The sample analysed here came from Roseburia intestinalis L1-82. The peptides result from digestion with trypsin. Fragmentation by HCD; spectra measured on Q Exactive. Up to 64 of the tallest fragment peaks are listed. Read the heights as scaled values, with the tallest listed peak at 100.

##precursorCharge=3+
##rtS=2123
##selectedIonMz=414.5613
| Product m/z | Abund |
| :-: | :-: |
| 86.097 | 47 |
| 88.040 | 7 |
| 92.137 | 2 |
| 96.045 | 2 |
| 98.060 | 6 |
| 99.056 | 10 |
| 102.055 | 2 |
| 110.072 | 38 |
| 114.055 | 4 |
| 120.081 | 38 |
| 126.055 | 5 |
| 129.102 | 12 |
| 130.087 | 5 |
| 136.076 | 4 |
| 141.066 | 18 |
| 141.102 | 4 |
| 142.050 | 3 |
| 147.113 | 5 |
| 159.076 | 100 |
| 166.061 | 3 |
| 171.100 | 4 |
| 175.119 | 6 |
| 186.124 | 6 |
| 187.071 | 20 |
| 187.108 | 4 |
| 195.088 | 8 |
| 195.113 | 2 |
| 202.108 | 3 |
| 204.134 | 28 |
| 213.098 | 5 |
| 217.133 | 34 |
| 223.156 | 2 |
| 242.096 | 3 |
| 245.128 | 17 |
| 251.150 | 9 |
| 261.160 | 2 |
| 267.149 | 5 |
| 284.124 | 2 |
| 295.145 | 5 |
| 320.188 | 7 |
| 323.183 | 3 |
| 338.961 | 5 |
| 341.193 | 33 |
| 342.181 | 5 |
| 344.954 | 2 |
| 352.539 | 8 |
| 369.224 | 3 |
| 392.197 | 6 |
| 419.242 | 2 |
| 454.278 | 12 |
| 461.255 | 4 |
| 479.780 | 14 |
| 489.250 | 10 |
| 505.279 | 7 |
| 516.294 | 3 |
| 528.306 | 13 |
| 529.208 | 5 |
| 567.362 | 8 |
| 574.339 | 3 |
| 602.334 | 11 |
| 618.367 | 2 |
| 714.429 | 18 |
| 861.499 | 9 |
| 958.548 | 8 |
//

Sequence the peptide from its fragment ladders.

The neutral mass of the precursor (m/z 414.5613, 3+) is 1240.662 Da.

y-ion ladder, read starting at the C-terminus, from H2O plus a proton (19.018):
y1 147.113: +128.095 = K
y2 204.134: +57.021 = G
y3 341.193: +137.059 = H
y4 454.278: +113.085 = L/I
y5 567.362: +113.084 = L/I
y6 714.429: +147.067 = F
y7 861.499: +147.070 = F
y8 958.548: +97.049 = P
MH+ - last y ion: 283.12 = tentatively P + W, order unknown

b ladder (N-terminus first), start = proton (1.007):
b(n) 187.071: +186.064 = tentatively W, or A + D, or E + G, order unknown
b(n) 284.124: +97.053 = P

These steps get as far as [gap 186.064]PPFFLLHGK, leaving the gaps open. Leu and Ile weigh the same, so both are written L.

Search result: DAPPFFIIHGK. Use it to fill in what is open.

186.064: DA, 186.064 by calculation
The whole peptide comes to 1240.660 Da, against 1240.662 measured.

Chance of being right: 0.99
What each peak is: y1 (147.113), y2 (204.134), y3 (341.193), y3++ (171.100), y4 (454.278), y5 (567.362), y6 (714.429), y7 (861.499), y8 (958.548), y8++ (479.780), y8+++ (320.188), y9++ (528.306), y9+++ (352.539), b2 (187.071), b3 (284.124), y1-H2O (129.102), y1-NH3 (130.087), y2-H2O (186.124), y2-NH3 (187.108), y3-H2O (323.183), a1 (88.040), a2 (159.076), internal HG (195.088), internal PP (195.113), internal PF-CO (217.133), internal IH-CO (223.156), internal PF (245.128), internal IH (251.150), internal FI (261.160), internal FF-CO (267.149), internal FF (295.145), internal PPF (342.181), internal PFF (392.197), internal PPFF (489.250), internal PFFI (505.279), internal PPFFI (602.334), internal PFFII (618.367), immonium L/I (86.097), immonium H (110.072), immonium F (120.081)